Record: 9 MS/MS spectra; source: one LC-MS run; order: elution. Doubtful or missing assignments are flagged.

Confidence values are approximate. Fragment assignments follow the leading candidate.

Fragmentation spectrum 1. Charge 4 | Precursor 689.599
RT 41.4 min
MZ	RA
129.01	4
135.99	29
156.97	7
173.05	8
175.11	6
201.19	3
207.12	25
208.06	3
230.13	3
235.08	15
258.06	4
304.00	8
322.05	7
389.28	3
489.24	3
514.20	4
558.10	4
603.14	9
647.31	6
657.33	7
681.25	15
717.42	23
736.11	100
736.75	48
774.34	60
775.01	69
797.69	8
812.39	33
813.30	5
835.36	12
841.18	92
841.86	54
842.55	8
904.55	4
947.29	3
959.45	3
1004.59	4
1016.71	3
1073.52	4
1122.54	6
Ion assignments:
* 175.11 = y(1) +R
* 201.19 = y(3)²⁺ +PE
* 514.20 = y(4) +I
* 797.69 = y(14)²⁺
* 717.42 = y(19)³⁺
* 736.11 = y(20)³⁺ +G
* 774.34 = y(21)³⁺ +D
* 812.39 = y(22)³⁺ +I
* 841.18 = y(23)³⁺ +S
* 235.08 = b(2) +AY
* 322.05 = b(3) +S
* 156.97 = y(1)-H2O
* 842.55 = b(16)-H2O²⁺
* 207.12 = a(2)
* 135.99 = immonium Y
Rank 1: AYSIDGPNTSRPQSARPSINEIPER - 0.90
Monoisotopic mass: 2754.3685 Da

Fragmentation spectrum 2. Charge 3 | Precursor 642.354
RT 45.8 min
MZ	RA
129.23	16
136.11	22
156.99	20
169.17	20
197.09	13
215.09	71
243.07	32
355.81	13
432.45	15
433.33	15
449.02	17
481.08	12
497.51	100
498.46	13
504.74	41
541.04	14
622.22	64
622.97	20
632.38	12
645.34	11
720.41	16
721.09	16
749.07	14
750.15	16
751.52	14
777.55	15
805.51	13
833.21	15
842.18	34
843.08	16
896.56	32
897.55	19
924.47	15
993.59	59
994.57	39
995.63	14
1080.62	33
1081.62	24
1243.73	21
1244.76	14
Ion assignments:
* 896.56 = y(8)
* 449.02 = y(8)²⁺
* 993.59 = y(9) +P
* 497.51 = y(9)²⁺
* 1080.62 = y(10) +S
* 541.04 = y(10)²⁺
* 1243.73 = y(11) +Y
* 622.22 = y(11)²⁺
* 720.41 = y(13)²⁺ +PV
* 749.07 = y(14)²⁺ +G
* 777.55 = y(15)²⁺ +G
* 842.18 = y(16)²⁺ +E
* 243.07 = b(2) +LE
* 215.09 = a(2)
* 136.11 = immonium Y
* 897.55 = y(8) 13C
* 994.57 = y(9) 13C
* 1081.62 = y(10) 13C
* 1244.76 = y(11) 13C
Rank 1: LEEGGPVYSPPAQVVVRK - 0.90
Monoisotopic mass: 1924.0418 Da

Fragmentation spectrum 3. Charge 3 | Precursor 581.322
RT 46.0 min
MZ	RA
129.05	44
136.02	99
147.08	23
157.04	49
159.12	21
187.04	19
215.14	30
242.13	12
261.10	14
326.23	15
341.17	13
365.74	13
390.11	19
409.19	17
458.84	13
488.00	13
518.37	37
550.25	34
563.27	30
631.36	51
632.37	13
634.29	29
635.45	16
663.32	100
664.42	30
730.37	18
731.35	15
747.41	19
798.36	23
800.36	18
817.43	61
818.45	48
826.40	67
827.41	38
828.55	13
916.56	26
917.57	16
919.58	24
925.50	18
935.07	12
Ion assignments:
* 147.08 = y(1) +K
* 261.10 = y(3) +GG
* 390.11 = y(4) +E
* 518.37 = y(5) +K
* 631.36 = y(6) +L
* 730.37 = y(7) +V
* 365.74 = y(7)²⁺
* 817.43 = y(8) +S
* 409.19 = y(8)²⁺
* 916.56 = y(9) +V
* 458.84 = y(9)²⁺
* 550.25 = b(4)
* 663.32 = b(5) +I
* 826.40 = b(6) +Y
* 925.50 = b(7) +V
* 129.05 = y(1)-H2O
* 187.04 = y(2)-NH3
* 798.36 = b(14)²⁺ or a(6)
* 136.02 = immonium Y
* 632.37 = y(6) 13C
* 664.42 = b(5) 13C
* 827.41 = b(6) 13C
* 917.57 = y(9) 13C
Rank 1: TRYEIYVSVLKEGGK - 0.99
Monoisotopic mass: 1740.9410 Da

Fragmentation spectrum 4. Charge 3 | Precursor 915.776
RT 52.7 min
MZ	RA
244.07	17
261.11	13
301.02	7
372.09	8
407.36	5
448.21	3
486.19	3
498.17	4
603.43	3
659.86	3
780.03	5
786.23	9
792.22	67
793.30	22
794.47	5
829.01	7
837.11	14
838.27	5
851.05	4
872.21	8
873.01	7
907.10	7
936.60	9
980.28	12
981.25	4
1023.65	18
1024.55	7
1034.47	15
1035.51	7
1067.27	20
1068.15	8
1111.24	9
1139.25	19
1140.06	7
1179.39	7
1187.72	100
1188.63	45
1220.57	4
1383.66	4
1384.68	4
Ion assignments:
* 407.36 = y(8)²⁺
* 486.19 = y(10)²⁺ +SA
* 603.43 = y(12)²⁺ +SF
* 659.86 = y(13)²⁺ +L
* 837.11 = y(17)²⁺
* 936.60 = y(19)²⁺ +QA
* 980.28 = y(20)²⁺ +S
* 1023.65 = y(21)²⁺ +S
* 1067.27 = y(22)²⁺ +S
* 1139.25 = y(24)²⁺ +GS
* 1187.72 = y(25)²⁺ +P
* 792.22 = y(25)³⁺
* 244.07 = b(3) +AGD
* 372.09 = b(4) +Q
* 786.23 = y(25)-H2O³⁺
* 498.17 = a(6)
Rank 1: AGDQPGSSSSQASPGLLSFSAPSGSRPGR - 0.99
Monoisotopic mass: 2744.3114 Da

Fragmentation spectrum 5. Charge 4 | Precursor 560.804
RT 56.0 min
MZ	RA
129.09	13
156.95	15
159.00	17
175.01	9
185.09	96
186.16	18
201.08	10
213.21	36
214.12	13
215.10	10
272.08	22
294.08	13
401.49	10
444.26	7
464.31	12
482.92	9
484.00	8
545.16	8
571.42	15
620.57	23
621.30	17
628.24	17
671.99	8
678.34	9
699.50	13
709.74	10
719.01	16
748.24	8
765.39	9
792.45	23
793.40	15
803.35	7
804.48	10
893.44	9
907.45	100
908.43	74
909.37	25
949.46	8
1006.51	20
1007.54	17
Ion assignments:
* 175.01 = y(1) +R
* 272.08 = y(2) +P
* 628.24 = y(6)
* 765.39 = y(7) +H
* 893.44 = y(8) +Q
* 621.30 = y(11)²⁺ +VFT
* 719.01 = y(13)²⁺ +PV
* 949.46 = y(17)²⁺
* 1006.51 = y(18)²⁺ +N
* 804.48 = b(7)
* 748.24 = y(7)-NH3
* 201.08 = a(2) or y(3)²⁺
* 571.42 = y(5) or y(10)²⁺
Rank 1: IDNFSKVPVVFTQHGVAEPR - 0.90
Monoisotopic mass: 2239.1750 Da

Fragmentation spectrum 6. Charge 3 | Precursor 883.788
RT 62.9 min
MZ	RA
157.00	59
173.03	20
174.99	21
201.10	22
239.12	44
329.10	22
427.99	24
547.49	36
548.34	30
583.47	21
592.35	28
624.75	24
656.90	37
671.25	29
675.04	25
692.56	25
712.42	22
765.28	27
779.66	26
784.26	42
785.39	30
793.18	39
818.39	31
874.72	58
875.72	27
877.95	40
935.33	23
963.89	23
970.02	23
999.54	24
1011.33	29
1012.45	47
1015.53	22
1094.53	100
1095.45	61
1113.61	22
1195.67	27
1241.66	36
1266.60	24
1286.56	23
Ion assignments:
* 547.49 = y(5)
* 765.28 = y(7) +SM
* 1094.53 = y(10) +PTM
* 1195.67 = y(11) +T
* 1266.60 = y(12) +A
* 712.42 = y(21)³⁺
* 201.10 = b(2) +SL
* 329.10 = b(3) +Q
* 671.25 = b(6) +VSR
* 784.26 = b(7) +L
* 1241.66 = b(12)
* 656.90 = b(13)²⁺ +A
* 692.56 = b(14)²⁺ +A
* 173.03 = a(2)
* 1095.45 = y(10) 13C
Rank 1: SLQVSRLPSSGEAAATPTMSMTVVTK - 0.99
Monoisotopic mass: 2648.3513 Da

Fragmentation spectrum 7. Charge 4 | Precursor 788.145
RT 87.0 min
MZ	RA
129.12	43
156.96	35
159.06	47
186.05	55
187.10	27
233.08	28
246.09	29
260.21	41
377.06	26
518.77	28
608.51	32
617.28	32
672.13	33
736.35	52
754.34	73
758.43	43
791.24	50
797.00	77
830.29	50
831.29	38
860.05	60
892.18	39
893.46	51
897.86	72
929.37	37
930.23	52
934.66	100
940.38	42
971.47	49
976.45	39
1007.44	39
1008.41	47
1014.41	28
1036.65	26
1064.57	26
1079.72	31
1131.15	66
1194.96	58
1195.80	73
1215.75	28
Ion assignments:
* 377.06 = y(3) +DDK
* 246.09 = y(4)²⁺ +I
* 736.35 = y(6) +FV
* 1007.44 = y(9) +GTI
* 940.38 = b(9)
* 758.43 = b(14)²⁺
* 1008.41 = b(19)²⁺
* 1036.65 = b(20)²⁺ +G
* 129.12 = y(1)-H2O
* 233.08 = b(2)-H2O
Rank 1: LHSDIDSGDGNIKYILSGEGAGTIFVIDDK - 0.90
Monoisotopic mass: 3148.5564 Da

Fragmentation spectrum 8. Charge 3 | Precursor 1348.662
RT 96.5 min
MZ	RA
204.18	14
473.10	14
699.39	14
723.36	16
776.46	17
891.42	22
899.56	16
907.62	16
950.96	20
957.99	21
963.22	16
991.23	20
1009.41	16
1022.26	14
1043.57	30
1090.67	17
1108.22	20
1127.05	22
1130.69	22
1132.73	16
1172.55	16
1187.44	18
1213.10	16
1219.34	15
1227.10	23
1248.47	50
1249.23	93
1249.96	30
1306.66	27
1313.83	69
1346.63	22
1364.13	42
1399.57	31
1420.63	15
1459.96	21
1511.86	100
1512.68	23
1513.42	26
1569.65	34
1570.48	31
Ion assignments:
* 473.10 = y(5)
* 1043.57 = y(11)
* 1130.69 = y(12) +S
* 1364.13 = y(27)²⁺
* 1399.57 = y(28)²⁺ +A
* 1511.86 = y(30)²⁺ +PQ
* 1569.65 = y(31)²⁺ +D
* 907.62 = b(9)
* 1022.26 = b(10) +D
Rank 1: SSQGSSMEIDPQATEPGQLRPDDSLTVSSPFAAAIAGAVR - 0.60; alternatively other - 0.40

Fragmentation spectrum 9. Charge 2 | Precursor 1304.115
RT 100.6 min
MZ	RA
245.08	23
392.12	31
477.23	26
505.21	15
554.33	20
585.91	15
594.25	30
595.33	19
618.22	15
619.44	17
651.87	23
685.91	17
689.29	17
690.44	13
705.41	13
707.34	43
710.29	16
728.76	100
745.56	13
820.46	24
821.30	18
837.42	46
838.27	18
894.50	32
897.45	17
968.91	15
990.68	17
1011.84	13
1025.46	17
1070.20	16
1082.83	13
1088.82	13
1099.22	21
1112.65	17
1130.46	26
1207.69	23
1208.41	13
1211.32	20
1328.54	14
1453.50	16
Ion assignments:
* 837.42 = y(9)
* 1025.46 = y(11) +ST
* 1112.65 = y(12) +S
* 1328.54 = y(14) +SE
* 728.76 = y(15)²⁺ +Q
* 894.50 = y(18)²⁺ +PSF
* 594.25 = b(5)
* 707.34 = b(6) +I
* 820.46 = b(7) +L
* 477.23 = y(5)-H2O
* 689.29 = b(6)-H2O
* 838.27 = y(9) 13C
Rank 1: SDPFFILPSFQSESSTPSTGGFSGK - 0.90
Monoisotopic mass: 2606.2177 Da

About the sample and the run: The sample comes from Mus musculus. The study seeks binding partners of the synaptic protein CTNND2 (delta-catenin) in developing synapses. Synaptic membrane fractions from postnatal day 15 mouse brains were immunoprecipitated with an anti-CTNND2 antibody or control rabbit IgG, and the bound proteins were identified by LC-MS/MS. Experimental condition: strain: Swiss; material: brain synaptic membrane fraction; time: postnatal day 15. Protease used: trypsin. The measurements used Orbitrap Fusion as the mass spectrometer and HCD for fragmentation. Fragment m/z values are accurate only to about 0.5.